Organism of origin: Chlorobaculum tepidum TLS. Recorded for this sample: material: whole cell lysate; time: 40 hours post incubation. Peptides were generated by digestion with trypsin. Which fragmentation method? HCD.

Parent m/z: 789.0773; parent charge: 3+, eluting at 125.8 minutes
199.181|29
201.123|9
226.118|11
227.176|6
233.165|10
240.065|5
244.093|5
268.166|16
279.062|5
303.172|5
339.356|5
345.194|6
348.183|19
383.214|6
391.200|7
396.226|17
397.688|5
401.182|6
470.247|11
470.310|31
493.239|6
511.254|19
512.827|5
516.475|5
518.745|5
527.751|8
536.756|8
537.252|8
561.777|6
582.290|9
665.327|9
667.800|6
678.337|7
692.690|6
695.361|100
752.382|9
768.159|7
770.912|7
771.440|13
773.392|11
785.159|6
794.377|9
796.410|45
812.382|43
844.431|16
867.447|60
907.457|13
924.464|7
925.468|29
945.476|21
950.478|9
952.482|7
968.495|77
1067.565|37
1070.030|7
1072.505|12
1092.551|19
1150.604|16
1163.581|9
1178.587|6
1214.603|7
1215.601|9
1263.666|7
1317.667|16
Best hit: LLPGIQDATELM[+15.9949]VTATPQSHAR [strong]
PTMs: oxidation on M12
Explained intensity: 56%
Backbone bonds with an ion: 9 of 21
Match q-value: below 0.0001
Protein: Carotenoid isomerase, putative (CT0649, Q8KEN7)
Position in protein: 409-430
Organism: Chlorobaculum tepidum
Measured neutral mass: 2364.210 Da
Stretches of unproven order: P3-L11, P17-Q18, H20-R22
Identified fragments:
y_6: 695.361
y_9: 968.495
y_8: 867.447
y_7: 796.410
y_10: 1067.565
a_2: 199.181
y_6++: 348.183
int PGIQD: 511.254
int PGIQ: 396.226
y_11-CH4SO: 1150.604
int LPG: 268.166
int PQ: 226.118
y_4: 470.247
int VT: 201.123
y_9-H2O: 950.478
int PGIQDA: 582.290
y_11 isotope: 1215.601
y_11: 1214.603
y_20++: 1070.030
y_6-NH3: 678.337
b_2: 227.176
y_3: 383.214
int QD: 244.093